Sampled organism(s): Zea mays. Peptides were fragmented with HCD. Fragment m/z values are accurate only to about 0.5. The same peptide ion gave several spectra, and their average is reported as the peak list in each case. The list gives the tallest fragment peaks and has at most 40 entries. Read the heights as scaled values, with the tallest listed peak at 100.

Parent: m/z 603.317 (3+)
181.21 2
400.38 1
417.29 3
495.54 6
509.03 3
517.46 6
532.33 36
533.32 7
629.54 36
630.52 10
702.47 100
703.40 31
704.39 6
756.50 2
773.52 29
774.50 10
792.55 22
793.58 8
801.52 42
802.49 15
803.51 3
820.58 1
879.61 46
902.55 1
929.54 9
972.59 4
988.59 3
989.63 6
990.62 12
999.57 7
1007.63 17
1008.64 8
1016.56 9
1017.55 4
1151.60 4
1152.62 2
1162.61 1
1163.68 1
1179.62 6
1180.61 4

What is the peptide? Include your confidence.
RMEDIGVQSYILDLR
Match probability: 0.99

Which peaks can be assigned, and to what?
629.54  y(5)
792.55  y(6)
879.61  y(7)
1007.63  y(8)
1163.68  y(10)
417.29  b(3)
532.33  b(4)
702.47  b(6)
801.52  b(7)
929.54  b(8)
1016.56  b(9)
509.03  b(9) 2+
1179.62  b(10)
989.63  y(8)-H2O
990.62  y(8)-NH3
495.54  y(8)-H2O 2+
999.57  b(9)-NH3
773.52  a(7)
988.59  a(9)
533.32  b(4) iso1
630.52  y(5) iso1
703.40  b(6) iso1
793.58  y(6) iso1
802.49  b(7) iso1
1008.64  y(8) iso1
1017.55  b(9) iso1
1180.61  b(10) iso1

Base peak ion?
The ion b(6) gives the peak at m/z 702.47; it corresponds to the first 6 residues (RMEDIG), charge 1+.

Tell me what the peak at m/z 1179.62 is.
m/z 1179.62: b(10), the first 10 residues (RMEDIGVQSY), charge 1+.

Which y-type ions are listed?
y5, y6, y7, y8 and y10.